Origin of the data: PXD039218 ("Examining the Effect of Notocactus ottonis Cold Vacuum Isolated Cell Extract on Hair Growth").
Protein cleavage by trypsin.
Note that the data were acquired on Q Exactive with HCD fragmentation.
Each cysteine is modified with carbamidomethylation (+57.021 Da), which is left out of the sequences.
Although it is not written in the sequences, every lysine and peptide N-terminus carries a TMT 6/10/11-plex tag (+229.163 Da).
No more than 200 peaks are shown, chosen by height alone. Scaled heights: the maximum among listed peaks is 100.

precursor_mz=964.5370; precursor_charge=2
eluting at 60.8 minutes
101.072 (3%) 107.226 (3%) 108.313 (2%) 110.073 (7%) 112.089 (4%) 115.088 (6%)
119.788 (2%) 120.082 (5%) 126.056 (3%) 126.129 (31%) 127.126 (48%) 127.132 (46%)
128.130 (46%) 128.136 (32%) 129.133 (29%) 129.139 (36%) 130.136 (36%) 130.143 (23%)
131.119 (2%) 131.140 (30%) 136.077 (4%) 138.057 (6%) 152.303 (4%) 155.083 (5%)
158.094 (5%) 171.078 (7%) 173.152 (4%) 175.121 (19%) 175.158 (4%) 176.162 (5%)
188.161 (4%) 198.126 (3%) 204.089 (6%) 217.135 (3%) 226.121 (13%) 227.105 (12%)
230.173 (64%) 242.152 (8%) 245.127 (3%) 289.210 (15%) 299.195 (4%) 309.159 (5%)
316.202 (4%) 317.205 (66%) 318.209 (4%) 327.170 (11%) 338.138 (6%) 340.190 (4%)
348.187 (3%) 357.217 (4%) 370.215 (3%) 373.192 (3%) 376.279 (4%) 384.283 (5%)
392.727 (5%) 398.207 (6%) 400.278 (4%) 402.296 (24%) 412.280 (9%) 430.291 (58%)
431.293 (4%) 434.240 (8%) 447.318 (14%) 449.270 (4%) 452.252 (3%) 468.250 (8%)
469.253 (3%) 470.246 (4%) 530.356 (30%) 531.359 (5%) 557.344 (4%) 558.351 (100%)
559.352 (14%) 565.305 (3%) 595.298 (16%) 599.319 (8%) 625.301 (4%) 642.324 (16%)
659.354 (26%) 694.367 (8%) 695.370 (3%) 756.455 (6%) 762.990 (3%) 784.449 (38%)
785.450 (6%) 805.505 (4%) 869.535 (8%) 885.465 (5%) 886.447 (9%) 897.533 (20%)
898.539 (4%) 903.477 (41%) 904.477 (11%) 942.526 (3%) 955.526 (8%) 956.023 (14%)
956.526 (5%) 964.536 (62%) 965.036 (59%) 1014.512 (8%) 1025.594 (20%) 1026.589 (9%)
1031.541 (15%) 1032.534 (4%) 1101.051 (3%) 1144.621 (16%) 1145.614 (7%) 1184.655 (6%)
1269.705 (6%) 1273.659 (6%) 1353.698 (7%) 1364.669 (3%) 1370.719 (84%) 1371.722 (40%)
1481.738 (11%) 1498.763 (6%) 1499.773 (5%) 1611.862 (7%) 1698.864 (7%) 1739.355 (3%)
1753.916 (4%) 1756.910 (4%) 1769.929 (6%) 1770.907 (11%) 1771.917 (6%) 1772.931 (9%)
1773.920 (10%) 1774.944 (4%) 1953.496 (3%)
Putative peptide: SLQPEIQPFPQTASR
P(correct): 99%
Other contenders: none
Error: +11.8 ppm; Explained intensity: 82%; Bond coverage: 10 of 14; Source protein: Histidine-rich glycoprotein (Hrg, Q9ESB3); Observed mass: 1927.059 Da; Order not fixed by the main ion series: P8-F9, P10-Q11, T12-S14
Identified fragments: 558.351: b3, 1370.719: y12, 317.205: b1, 230.173: whole tag, 964.536: precursor^2+, 965.036: precursor^2+ 13C, 430.291: b2, 127.126: reporter, 127.132: reporter, 128.130: reporter, 903.477: y8, 1371.722: y12 13C, 784.449: b5, 129.139: reporter, 130.136: reporter, 128.136: reporter, 126.129: reporter, 131.140: reporter, 530.356: a3, 129.133: reporter, 659.354: y6, 402.296: a2, 130.143: reporter, 897.533: b6, 1025.594: b7, 175.121: y1, 1144.621: y10, 642.324: y6-17, 289.210: a1, 1031.541: y9, 559.352: b3 13C, 956.023: precursor-17^2+, 226.121: int. QP, 227.105: int. PE, 327.170: int. PQT, 904.477: y8 13C, 886.447: y8-17, 1026.589: b7 13C, 412.280: b2-18, 468.250: int. LQPE, 869.535: a6, 955.526: precursor-18^2+, 242.152: int. LQ, 1014.512: y9-17, 434.240: y4, 1611.862: y14, 1353.698: y12-17, 1273.659: y11, 785.450: b5 13C, 398.207: int. PQTA, 756.455: a5, 120.082: immonium F, 309.159: int. PQT-18, 531.359: a3 13C, 885.465: y8-18, 158.094: y1-17, 956.526: precursor-17^2+ 13C, 898.539: b6 13C, 470.246: int. QPFP, 318.209: b1 13C, 431.293: b2 13C, 340.190: int. PEI, 112.089: immonium R-17, 565.305: int. PEIQP, 245.127: y2-17, 373.192: int. QPF, 101.072: immonium Q, 198.126: int. QP-28, 469.253: int. LQPE 13C